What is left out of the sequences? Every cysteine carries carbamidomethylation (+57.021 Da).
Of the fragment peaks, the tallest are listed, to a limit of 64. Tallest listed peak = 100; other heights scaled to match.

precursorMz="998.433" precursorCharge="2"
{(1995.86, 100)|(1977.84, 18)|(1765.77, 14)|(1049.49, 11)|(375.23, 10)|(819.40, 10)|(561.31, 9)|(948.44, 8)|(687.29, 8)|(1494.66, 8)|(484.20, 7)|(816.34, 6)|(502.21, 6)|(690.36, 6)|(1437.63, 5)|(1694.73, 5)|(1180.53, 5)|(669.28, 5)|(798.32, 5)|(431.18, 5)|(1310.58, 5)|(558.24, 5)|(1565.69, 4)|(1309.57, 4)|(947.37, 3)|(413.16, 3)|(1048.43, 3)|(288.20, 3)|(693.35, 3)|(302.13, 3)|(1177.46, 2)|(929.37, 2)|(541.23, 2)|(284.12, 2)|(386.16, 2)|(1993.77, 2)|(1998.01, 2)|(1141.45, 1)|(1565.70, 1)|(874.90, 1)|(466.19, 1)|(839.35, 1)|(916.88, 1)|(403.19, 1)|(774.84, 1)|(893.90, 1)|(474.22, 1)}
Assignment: ETAEAGQEMTEEEWSLR
Posterior probability: 0.99
Elemental formula: C82H126N22O34S | Calculated monoisotopic mass: 1994.8528 Da | Bonds covered: 14 of 16 | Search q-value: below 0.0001 | Neutral mass: 1994.851 Da
Assigned peaks: 1995.86 -> precursor, 1765.77 -> y15, 1049.49 -> y8, 375.23 -> y3, 819.40 -> y6, 561.31 -> y4, 948.44 -> y7, 687.29 -> b7, 1494.66 -> y12, 484.20 -> b5-H2O, 816.34 -> b8, 502.21 -> b5, 690.36 -> y5, 1437.63 -> y11, 1694.73 -> y14, 1180.53 -> y9, 669.28 -> b7-H2O, 798.32 -> b8-H2O, 431.18 -> b4, 1310.58 -> y10 13C, 1565.69 -> y13, 1309.57 -> y10, 947.37 -> b9, 413.16 -> b4-H2O, 1048.43 -> b10, 288.20 -> y2, 302.13 -> b3, 929.37 -> b9-H2O, 541.23 -> b6-H2O, 284.12 -> b3-H2O, 839.35 -> y14-NH3²⁺, 474.22 -> a5

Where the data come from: Digested with trypsin. MS used: timsTOF Pro.